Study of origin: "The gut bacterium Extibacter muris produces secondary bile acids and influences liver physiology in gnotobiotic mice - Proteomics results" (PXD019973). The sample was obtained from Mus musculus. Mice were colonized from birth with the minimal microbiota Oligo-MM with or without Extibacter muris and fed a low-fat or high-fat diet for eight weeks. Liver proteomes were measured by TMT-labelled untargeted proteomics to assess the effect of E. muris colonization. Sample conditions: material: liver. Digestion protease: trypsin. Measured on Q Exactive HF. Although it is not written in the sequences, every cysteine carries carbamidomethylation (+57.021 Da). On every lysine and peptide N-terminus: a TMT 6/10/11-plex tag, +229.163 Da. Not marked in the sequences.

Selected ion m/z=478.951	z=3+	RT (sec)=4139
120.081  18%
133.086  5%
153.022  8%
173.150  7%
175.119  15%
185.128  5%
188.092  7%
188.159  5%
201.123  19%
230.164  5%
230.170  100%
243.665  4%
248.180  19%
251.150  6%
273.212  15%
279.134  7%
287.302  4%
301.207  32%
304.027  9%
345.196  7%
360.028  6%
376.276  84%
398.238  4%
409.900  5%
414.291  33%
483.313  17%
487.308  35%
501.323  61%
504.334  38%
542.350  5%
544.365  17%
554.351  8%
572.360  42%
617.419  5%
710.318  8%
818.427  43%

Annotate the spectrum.
y1 +K 376.276; y2 +Q 504.334; y3 +L 617.419; b1 +A 301.207; b2 +L 414.291; b3 +S 501.323; b4 +A 572.360; b6 +MD 818.427; y2-NH3 487.308; b3-H2O 483.313; b4-H2O 554.351; a1 273.212; a4 544.365; int. LS 201.123; intact tag 230.170

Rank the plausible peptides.
1) ALSAMDLQK [99%]

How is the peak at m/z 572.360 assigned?
Peak at m/z 572.360, assigned b4: the first 4 residues (ALSA), charge 1+.

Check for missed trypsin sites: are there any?
None were missed.

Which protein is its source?
Charged multivesicular body protein 1a (Chmp1a, Q921W0), residues 99 to 107.